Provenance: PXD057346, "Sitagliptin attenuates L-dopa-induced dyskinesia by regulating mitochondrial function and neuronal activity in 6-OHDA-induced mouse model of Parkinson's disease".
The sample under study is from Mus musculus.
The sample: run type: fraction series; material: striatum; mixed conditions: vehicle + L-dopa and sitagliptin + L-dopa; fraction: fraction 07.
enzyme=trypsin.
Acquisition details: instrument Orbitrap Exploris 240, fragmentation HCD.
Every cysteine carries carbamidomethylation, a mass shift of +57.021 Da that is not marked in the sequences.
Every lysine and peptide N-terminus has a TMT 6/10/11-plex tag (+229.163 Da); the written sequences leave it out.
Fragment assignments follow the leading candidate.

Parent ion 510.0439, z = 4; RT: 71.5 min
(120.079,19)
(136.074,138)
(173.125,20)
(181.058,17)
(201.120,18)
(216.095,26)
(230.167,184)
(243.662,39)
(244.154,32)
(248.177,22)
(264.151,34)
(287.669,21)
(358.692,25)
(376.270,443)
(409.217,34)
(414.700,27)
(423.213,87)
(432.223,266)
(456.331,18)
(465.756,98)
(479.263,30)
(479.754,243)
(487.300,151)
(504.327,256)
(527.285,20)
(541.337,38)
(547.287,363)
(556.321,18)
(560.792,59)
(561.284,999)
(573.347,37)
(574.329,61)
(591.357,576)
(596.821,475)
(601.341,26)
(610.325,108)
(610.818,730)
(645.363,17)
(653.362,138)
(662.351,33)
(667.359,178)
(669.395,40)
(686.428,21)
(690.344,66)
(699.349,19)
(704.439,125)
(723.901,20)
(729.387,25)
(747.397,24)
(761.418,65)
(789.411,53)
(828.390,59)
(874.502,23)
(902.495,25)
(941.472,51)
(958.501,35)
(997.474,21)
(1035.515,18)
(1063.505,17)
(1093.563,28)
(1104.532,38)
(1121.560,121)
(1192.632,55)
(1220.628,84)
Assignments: {"136.07": "imm. Y", "173.13": "internal-LS-CO", "201.12": "internal-LS", "216.10": "internal-SQ", "230.17": "tag ion", "244.15": "y2-NH3++", "287.67": "y3-NH3++", "358.69": "b4++", "376.27": "y1", "414.70": "b5-NH3++", "423.21": "b5++", "432.22": "b2", "479.75": "b6++", "487.30": "y2-NH3", "504.33": "y2", "527.29": "internal-QREL", "561.28": "b7++", "573.35": "y3-H2O", "591.36": "y3", "610.82": "b8++", "667.36": "b9++", "686.43": "y4-H2O", "699.35": "b4-NH3", "704.44": "y4", "723.90": "b10++", "828.39": "b5-NH3", "941.47": "b6-NH3", "958.50": "b6", "1093.56": "a7", "1104.53": "b7-NH3", "1121.56": "b7", "1192.63": "a8", "1220.63": "b8"}
First choice: SDQRELYVILSQK (99%)
Mods: only the fixed ones | Elemental formula: C85[13C]8H155N21[15N]2O27 | Calculated monoisotopic mass: 2036.1672 Da | Error: -10.1 ppm | Bonds covered: 10 of 12 | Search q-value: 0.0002 | Source protein: Vacuolar fusion protein CCZ1 homolog (Ccz1, Q8C1Y8) | Order taken from the database: S1-D2, Q3-R4